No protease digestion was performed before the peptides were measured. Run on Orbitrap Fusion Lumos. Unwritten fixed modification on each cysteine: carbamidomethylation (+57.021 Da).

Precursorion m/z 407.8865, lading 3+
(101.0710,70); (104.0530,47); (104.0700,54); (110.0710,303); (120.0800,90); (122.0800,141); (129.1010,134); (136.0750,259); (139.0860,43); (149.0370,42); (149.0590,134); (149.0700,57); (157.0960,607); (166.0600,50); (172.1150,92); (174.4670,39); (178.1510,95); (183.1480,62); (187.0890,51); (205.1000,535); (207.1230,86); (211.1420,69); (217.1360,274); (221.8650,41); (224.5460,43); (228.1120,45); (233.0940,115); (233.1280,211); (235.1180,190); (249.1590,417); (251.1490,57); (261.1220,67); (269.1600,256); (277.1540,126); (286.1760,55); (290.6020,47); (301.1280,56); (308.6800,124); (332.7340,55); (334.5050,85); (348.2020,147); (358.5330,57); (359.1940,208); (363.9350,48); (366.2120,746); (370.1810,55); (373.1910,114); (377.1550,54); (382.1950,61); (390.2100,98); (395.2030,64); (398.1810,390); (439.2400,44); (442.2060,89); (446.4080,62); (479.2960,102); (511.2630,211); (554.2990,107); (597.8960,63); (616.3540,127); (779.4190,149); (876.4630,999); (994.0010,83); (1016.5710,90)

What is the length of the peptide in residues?
It contains 10 residues.

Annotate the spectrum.
269.1600 -> y2; 366.2120 -> y3; 479.2960 -> y4; 616.3540 -> y5; 308.6800 -> y5^2+; 779.4190 -> y6; 390.2100 -> y6^2+; 876.4630 -> y7; 233.0940 -> b2; 251.1490 -> y2-H2O; 348.2020 -> y3-H2O; 205.1000 -> a2; 183.1480 -> int LP-CO; 207.1230 -> int PH-CO; 211.1420 -> int LP; 233.1280 -> int PY-CO; 235.1180 -> int PH; 261.1220 -> int PY; 301.1280 -> int YH; 398.1810 -> int PYH; 511.2630 -> int LPYH; 104.0530 -> Imm-M; 110.0710 -> Imm-H; 136.0750 -> Imm-Y

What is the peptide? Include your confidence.
TMLPYHIPHL, secure

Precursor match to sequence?
The m/z calculates to 407.8865, so the error is +0.1 ppm.

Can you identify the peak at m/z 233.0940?
The ion b2 accounts for m/z 233.0940: the first 2 residues (TM), charge 1+.

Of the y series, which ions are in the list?
y2, y3, y4, y5, y6 and y7.

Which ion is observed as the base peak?
What appears at m/z 876.4630 is y7, namely the last 7 residues (PYHIPHL), charge 1+.